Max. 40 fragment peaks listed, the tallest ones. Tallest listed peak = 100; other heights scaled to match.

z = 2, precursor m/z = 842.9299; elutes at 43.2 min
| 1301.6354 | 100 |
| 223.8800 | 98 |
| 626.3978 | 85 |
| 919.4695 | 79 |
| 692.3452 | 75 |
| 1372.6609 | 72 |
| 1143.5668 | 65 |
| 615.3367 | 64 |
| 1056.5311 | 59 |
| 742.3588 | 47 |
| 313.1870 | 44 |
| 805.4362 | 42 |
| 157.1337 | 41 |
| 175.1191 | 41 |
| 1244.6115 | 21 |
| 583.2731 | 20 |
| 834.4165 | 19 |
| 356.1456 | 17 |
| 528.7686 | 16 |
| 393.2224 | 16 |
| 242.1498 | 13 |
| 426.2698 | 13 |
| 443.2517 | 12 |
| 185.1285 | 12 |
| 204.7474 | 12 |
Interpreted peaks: 157.13 [a2], 175.12 [y1], 185.13 [b2], 242.15 [int LQ], 313.19 [b3], 393.22 [y3], 528.77 [y9++], 692.35 [y6], 742.36 [y14-NH3++], 805.44 [y7], 834.42 [precursor-NH3++], 919.47 [y8], 1056.53 [y9], 1143.57 [y10], 1244.61 [y11], 1301.64 [y12], 1372.66 [y13]
Sequences that fit:
#1 ALQAGTSHNLGQNFAR (confidence 0.99)
Modifications: none | Molecular formula: C71H113N25O23 | Monoisotopic mass: 1683.8441 Da | Intensity explained: 70% | Bonds covered: 11 of 15 | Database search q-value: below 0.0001 | Protein: proline--tRNA ligase (KK1_016465, A0A151T4I9) | Position in protein: 285-300 | Order taken from the database: A1-L2, G11-N13, F14-A15

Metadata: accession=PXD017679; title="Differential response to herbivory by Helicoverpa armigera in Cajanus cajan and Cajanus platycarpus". Sample: Cajanus cajan. The sample: material: leaf. enzyme=trypsin. Spectra were acquired on Q Exactive HF.